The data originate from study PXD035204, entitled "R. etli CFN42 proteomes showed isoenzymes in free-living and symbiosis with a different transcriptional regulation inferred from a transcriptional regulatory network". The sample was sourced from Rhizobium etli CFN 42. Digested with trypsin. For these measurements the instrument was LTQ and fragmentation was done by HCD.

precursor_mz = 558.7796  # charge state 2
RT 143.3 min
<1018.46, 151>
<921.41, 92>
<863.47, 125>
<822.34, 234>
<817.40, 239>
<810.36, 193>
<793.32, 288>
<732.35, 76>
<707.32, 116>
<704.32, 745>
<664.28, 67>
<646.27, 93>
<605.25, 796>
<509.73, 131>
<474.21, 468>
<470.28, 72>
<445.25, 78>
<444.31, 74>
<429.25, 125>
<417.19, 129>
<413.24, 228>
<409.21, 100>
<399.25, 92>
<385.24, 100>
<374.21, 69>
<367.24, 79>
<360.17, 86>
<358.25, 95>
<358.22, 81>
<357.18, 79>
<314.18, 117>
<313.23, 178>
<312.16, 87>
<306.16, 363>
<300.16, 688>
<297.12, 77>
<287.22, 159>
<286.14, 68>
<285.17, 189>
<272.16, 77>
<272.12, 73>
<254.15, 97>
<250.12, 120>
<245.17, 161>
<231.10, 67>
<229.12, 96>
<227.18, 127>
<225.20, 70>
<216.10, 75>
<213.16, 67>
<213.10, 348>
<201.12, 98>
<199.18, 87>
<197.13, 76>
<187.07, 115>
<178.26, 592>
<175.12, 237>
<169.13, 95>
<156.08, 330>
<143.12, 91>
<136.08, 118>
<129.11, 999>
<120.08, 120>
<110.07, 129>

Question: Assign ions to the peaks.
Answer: 605.25 = y6 | 704.32 = y7 | 300.16 = b3 | 474.21 = y5 | 213.10 = y2 | 156.08 = y1 | 817.40 = y8 | 413.24 = b4 | 110.07 = imm. H | 417.19 = y4 | 120.08 = imm. F | 187.07 = b2 | 409.21 = y8^2+ | 385.24 = a4 | 360.17 = y3 | 272.16 = a3

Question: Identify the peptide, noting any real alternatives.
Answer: ADLLVMGGFGH (very high, 99%)

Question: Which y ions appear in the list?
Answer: y1, y2, y3, y4, y5, y6, y7 and y8.

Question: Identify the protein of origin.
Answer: Universal stress UspA protein (RHE_PC00109, Q2K1F4), residues 237 to 247.

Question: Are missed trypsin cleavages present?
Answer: The peptide contains none.